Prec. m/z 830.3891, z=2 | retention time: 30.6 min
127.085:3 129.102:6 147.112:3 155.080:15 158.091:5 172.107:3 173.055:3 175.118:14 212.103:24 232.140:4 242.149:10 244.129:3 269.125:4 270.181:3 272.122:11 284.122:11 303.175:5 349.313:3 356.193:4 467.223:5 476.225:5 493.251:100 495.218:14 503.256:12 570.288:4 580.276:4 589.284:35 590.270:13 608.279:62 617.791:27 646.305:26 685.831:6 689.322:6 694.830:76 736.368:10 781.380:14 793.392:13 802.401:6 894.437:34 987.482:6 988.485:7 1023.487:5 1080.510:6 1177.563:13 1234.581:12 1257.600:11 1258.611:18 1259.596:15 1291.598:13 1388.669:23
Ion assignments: y1 = 175.12, y2 = 232.14, y5 = 493.25, y6 = 608.28, y7 = 736.37, y8 = 793.39, y9 = 894.44, y10 = 1023.49, y11 = 1080.51, y12 = 1177.56, y12^2 = 589.28, y13 = 1234.58, y13^2 = 617.79, y14 = 1291.60, y14^2 = 646.31, y15 = 1388.67, y15^2 = 694.83, b2 = 173.06, b3 = 272.12, b7 = 580.28, y1-NH3 = 158.09, y5-NH3 = 476.23, y15-H2O^2 = 685.83, a3 = 244.13, int. PG-CO = 127.09, int. PG = 155.08, int. PGG = 212.10, int. GGPG = 269.13, int. PGE = 284.12, int. PGGPGE = 495.22, int. PGETGK = 570.29
Candidate peptides:
1. DGVPGGPGETGKN[Deamidated]GGFGR (confidence 99%)
PTMs: deamidation on N13 | Mass error: -0.7 ppm | Intensity explained: 80% | From protein: Collagen alpha-3(VI) chain (COL6A3, P12111) | Location: 2185-2202 | Organism: Homo sapiens | Stretches of unproven order: D1-G2, G14-F16

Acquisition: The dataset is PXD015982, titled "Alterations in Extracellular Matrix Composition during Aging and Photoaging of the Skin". Taxon: Homo sapiens. The sample: material: skin, forearm (sun-exposed). enzyme=trypsin. Spectrometer: LTQ Orbitrap Velos.